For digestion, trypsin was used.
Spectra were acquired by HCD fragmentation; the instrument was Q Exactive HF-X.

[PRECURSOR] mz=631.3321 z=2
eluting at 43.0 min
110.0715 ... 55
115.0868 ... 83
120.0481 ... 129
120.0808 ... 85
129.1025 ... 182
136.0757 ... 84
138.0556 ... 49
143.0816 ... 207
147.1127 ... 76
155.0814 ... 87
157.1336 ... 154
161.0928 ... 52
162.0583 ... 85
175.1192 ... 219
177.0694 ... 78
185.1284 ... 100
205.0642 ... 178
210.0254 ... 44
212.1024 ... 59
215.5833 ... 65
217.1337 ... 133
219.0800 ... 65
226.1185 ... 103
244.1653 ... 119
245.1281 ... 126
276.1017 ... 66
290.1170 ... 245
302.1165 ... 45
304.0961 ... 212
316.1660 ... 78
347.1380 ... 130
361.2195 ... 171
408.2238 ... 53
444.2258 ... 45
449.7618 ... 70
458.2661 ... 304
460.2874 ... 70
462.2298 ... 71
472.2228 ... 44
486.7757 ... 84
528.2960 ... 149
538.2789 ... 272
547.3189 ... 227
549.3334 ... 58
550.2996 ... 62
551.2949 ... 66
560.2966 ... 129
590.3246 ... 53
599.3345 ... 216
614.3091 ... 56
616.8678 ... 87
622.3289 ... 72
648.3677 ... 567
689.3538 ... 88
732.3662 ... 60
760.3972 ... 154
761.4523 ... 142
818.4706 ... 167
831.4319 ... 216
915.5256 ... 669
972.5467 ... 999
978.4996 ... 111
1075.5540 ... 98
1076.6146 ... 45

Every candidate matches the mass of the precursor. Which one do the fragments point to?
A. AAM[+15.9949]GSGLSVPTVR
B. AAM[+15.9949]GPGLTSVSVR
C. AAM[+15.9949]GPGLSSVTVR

Answer: B
Matched b and y ions: 9 for A, 15 for B and 12 for C.

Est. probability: 0.99
Peak labels: 115.0868 a2+; 143.0816 b2+; 155.0814 int. GP; 175.1192 y1+; 177.0694 int. M[+15.9949]G-CO; 205.0642 int. M[+15.9949]G; 212.1024 int. GPG; 219.0800 int. AM[+15.9949]; 226.1185 b3-CH4SO+; 276.1017 int. AM[+15.9949]G; 290.1170 b3+; 302.1165 int. M[+15.9949]GP; 347.1380 b4+; 361.2195 y3+; 458.2661 y9++; 460.2874 y4+; 486.7757 y10++; 528.2960 y11-CH4SO++; 547.3189 y5+; 550.2996 b7-CH4SO+; 551.2949 y11-H2O++; 560.2966 y11++; 599.3345 precursor-CH4SO++; 622.3289 precursor-H2O++; 648.3677 y6+; 761.4523 y7+; 818.4706 y8+; 915.5256 y9+; 972.5467 y10+
Looks chimeric with: STPFAAQVASER, 2+, precursor 632.32. Ions: 462.2298 y4+; 689.3538 y6+; 760.3972 y7+; 831.4319 y8+; 978.4996 y9+; 1075.5540 y10+